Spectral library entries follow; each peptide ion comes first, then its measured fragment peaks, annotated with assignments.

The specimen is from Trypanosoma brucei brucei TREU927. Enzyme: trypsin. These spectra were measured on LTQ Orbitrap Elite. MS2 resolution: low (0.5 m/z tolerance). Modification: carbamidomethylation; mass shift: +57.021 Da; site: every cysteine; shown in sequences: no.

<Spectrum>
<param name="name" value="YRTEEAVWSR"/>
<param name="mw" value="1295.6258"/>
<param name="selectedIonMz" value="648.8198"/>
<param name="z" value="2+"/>
<mzs>245.16 260.31 261.15 262.19 303.12 304.16 320.12 338.21 414.25 431.26 448.15 505.24 522.27 535.87 547.42 550.23 558.96 562.58 567.74 600.53 601.71 617.02 618.32 619.28 622.19 626.14 627.00 628.19 631.12 632.13 633.99 640.02 640.84 679.41 680.40 711.86 729.35 733.40 736.35 747.42 748.50 750.38 766.07 821.48 822.48 849.51 850.43 876.54 877.51 899.44 900.42 959.53 977.51 978.59 979.60 1035.68 1036.60 1070.65 1104.62 1105.80 1116.60 1122.64 1123.54 1140.63</mzs>
<intensities>10 5 8 8 36 6 25 6 5 15 16 6 10 18 8 31 17 8 7 7 6 6 60 22 8 7 33 11 24 23 6 100 20 30 16 5 6 6 9 43 13 8 6 16 7 42 16 14 6 8 6 10 54 29 7 24 8 11 8 7 7 20 5 7</intensities>
<annotation>"y2-NH3" "" "" "" "b2-NH3" "" "b2" "" "" "y3-NH3" "y3" "" "a4" "" "y4" "b4" "" "" "" "y5-H2O" "" "" "y5" "y5 iso1" "" "" "" "" "" "" "" "parent-H2O^2+" "" "b5" "b5 iso1" "" "y6-H2O" "b6-NH3" "" "y6" "y6 iso1" "b6" "" "a7" "" "b7" "b7 iso1" "y7" "y7 iso1" "" "" "y8-H2O" "y8" "y8 iso1" "" "b8" "b8 iso1" "" "b9-H2O" "b9-H2O iso1" "y9-NH3" "b9" "b9 iso1" ""</annotation>
</Spectrum>
Match confidence: 99%

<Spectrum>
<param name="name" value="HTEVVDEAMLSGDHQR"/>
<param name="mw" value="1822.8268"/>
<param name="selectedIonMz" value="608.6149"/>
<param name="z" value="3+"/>
<mzs>303.22 350.31 406.96 432.42 440.24 441.25 472.19 472.90 500.89 506.51 507.82 522.94 547.50 551.44 552.40 554.51 555.41 560.55 563.05 565.35 566.48 569.04 569.85 572.56 577.73 578.38 582.11 585.56 586.55 587.27 588.06 590.63 591.36 592.61 593.71 596.93 597.86 599.94 681.48 682.43 699.40 700.33 729.09 752.67 761.61 775.60 793.56 794.50 812.54 813.52 826.66 835.45 844.15 845.02 849.22 856.13 863.46 864.45 881.48 882.51 994.55 995.60 1012.47 1013.58</mzs>
<intensities>9 12 20 7 24 12 9 7 8 7 16 25 10 7 8 7 9 6 7 12 8 15 9 23 34 17 9 8 46 16 14 18 31 10 9 53 7 100 8 6 55 26 12 10 6 11 21 8 22 9 8 7 31 10 18 7 16 10 21 10 13 12 9 7</intensities>
<annotation>"y2" "b3-H2O or y6^2+" "y7^2+" "b8-H2O^2+" "y3" "" "y8^2+" "" "" "" "y9^2+" "" "" "" "" "b10-H2O^2+" "y4" "" "" "" "" "" "" "y10^2+" "" "" "" "" "" "" "" "" "" "" "" "" "" "" "b6" "" "y6" "y6 iso1" "y13^2+" "" "b14^2+" "" "y14^2+" "" "y7" "y7 iso1" "" "" "y15^2+" "" "" "" "b8-H2O" "b8-H2O iso1" "b8" "b8 iso1" "" "" "b9" "b9 iso1"</annotation>
</Spectrum>
Match confidence: 99%

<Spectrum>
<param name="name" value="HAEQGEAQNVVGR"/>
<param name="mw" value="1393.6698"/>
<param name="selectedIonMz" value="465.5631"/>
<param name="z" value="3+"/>
<mzs>183.18 200.13 214.25 232.21 246.20 247.17 293.22 317.54 328.17 331.25 336.50 341.81 353.25 361.58 362.36 365.23 370.58 372.30 374.28 391.66 395.99 397.55 399.04 400.90 408.97 409.83 413.86 417.52 418.84 419.56 423.17 426.41 430.37 434.17 435.34 439.68 443.49 448.31 449.36 454.12 456.65 457.33 483.41 505.47 519.32 523.75 524.82 532.91 535.07 540.12 544.47 545.46 561.48 574.19 582.44 646.52 652.40 662.47 672.56 685.55 698.37 714.39 720.49 747.51</mzs>
<intensities>4 5 4 7 22 5 4 6 7 27 4 72 5 5 11 9 7 8 11 5 4 5 4 4 5 7 7 12 4 7 30 17 9 7 6 5 10 19 6 10 63 100 17 4 6 4 4 63 4 4 11 6 5 7 9 8 11 7 5 10 4 14 6 7</intensities>
<annotation>"" "" "" "y2" "" "" "" "" "" "y3" "" "" "" "" "b7^2+" "" "" "y7^2+" "" "" "" "" "" "" "" "" "" "b8-H2O^2+" "" "" "" "b8^2+" "y4" "" "" "" "" "b4-H2O" "" "" "" "" "b9^2+" "" "" "" "" "b10^2+" "" "" "y5" "" "" "" "b11^2+" "" "b6" "" "y6" "" "" "" "" ""</annotation>
</Spectrum>
Match confidence: 98%

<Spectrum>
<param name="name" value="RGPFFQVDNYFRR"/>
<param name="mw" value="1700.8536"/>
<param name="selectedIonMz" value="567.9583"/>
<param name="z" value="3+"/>
<mzs>175.15 250.13 314.13 321.24 324.11 361.29 370.29 378.28 379.28 385.35 403.07 446.28 456.35 458.29 459.46 461.23 462.34 466.25 475.47 497.10 515.50 525.44 532.31 548.53 549.37 550.39 551.39 552.59 553.37 556.73 558.57 559.57 562.53 603.42 605.40 612.93 633.43 654.20 674.28 679.38 728.59 733.53 734.51 736.59 738.30 745.08 750.60 751.57 755.54 756.46 764.62 765.50 773.69 774.52 792.27 793.50 813.55 821.68 822.66 853.45 930.49 947.55 948.55 949.58</mzs>
<intensities>8 4 7 5 4 4 6 100 7 13 5 4 13 18 7 12 6 5 8 6 5 4 12 6 8 7 6 10 7 5 10 5 4 10 8 4 9 4 8 4 6 14 7 5 5 10 5 5 7 6 15 7 31 7 7 6 4 15 6 9 4 22 11 6</intensities>
<annotation>"y1" "" "" "" "" "" "" "y5^2+" "" "" "" "" "" "b4" "b4 iso1" "y3-NH3" "" "" "" "" "" "" "" "" "y8^2+" "" "" "" "" "" "" "" "" "" "b5" "b10^2+" "" "" "" "" "" "b6" "b6 iso1" "" "" "y11^2+" "" "" "" "" "b12^2+ or y12-H2O^2+" "" "y12^2+" "" "" "" "" "" "" "y6-NH3" "" "b8" "b8 iso1" ""</annotation>
</Spectrum>
Match confidence: 99%

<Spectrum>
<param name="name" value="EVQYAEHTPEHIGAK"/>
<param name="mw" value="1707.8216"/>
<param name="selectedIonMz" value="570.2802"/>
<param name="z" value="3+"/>
<mzs>183.05 201.17 211.15 227.04 228.06 229.05 275.14 339.23 340.22 357.25 388.24 440.73 474.21 475.25 476.74 482.57 486.20 488.48 489.39 494.38 495.38 496.14 502.23 503.35 520.94 527.59 539.68 542.52 549.87 550.88 552.64 558.64 559.94 560.99 561.75 577.66 586.41 587.42 595.47 596.42 652.61 655.35 659.13 668.07 677.06 677.95 709.17 710.02 717.78 718.88 723.47 732.55 741.12 741.99 747.02 751.40 752.47 773.17 782.12 790.69 857.41 940.47 952.62</mzs>
<intensities>7 2 6 1 1 2 1 46 5 1 3 1 7 1 21 6 2 35 1 19 11 1 16 2 1 5 6 4 7 8 3 51 31 3 3 2 12 2 89 7 4 2 4 15 100 4 6 1 2 1 3 30 45 4 2 4 1 10 3 2 1 1 2</intensities>
<annotation>"" "" "b2-H2O" "" "" "" "" "b3-H2O" "" "" "y4" "" "" "" "" "" "" "" "" "y13^3+" "" "" "b4-H2O" "b4-H2O iso1" "" "" "" "" "" "" "" "" "y10^2+" "" "" "" "y11-H2O^2+" "" "y11^2+" "" "" "" "" "y12-H2O^2+" "y12^2+" "" "" "" "b12^2+" "" "" "" "y13^2+" "" "" "y7" "y7 iso1" "b14-H2O^2+" "" "" "" "" ""</annotation>
</Spectrum>
Match confidence: 99%